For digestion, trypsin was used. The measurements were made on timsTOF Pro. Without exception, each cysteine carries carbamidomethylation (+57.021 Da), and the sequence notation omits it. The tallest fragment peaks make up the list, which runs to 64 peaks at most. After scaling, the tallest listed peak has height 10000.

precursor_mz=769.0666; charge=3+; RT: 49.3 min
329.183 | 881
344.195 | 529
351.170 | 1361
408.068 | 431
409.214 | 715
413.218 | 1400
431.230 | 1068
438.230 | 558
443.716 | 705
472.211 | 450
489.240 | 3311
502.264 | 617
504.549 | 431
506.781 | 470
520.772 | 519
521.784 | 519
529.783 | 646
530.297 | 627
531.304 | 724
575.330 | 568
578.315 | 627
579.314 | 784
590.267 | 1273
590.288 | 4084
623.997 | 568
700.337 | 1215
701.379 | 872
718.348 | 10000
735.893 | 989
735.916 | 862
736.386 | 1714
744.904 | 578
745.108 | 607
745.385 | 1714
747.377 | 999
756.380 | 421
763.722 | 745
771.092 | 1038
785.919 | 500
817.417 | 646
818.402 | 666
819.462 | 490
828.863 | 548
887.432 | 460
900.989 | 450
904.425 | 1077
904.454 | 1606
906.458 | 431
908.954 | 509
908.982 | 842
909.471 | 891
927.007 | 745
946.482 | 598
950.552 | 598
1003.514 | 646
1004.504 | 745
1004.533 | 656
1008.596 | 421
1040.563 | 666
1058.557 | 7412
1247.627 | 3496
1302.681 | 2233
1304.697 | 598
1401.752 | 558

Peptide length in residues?
The peptide has 21 residues.

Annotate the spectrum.
y_4	489.240
y_5	590.288
y_6	718.348
y_7	817.417
y_7^2+	409.214
y_8	904.454
y_9	1003.514
y_9^2+	502.264
y_11	1247.627
y_19^2+	1040.563
b_4	438.230
b_7	747.377
b_10	1058.557
b_10^2+	529.783
b_11^2+	578.315
b_12	1302.681
b_13	1401.752
b_13^2+	701.379
b_17^2+	908.982
y_4-NH3	472.211
y_6-H2O	700.337
b_14-H2O^2+	735.893
b_14-NH3^2+	736.386
b_15-NH3^2+	785.919
int(VQT)	329.183
int(PFV)	344.195
int(PFVS)	431.230
int(PFVSV)	530.297

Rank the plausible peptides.
* [-17.0265]-QNVITAHPTIPFVSVQTGEQR (prob. 99%)

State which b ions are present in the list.
b4, b7, b10, b11, b12, b13 and b17.

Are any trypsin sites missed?
No missed sites.

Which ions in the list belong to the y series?
y4, y5, y6, y7, y8, y9, y11 and y19.

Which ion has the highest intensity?
That's y_6 at m/z 718.348, in other words the last 6 residues (QTGEQR), charge 1+.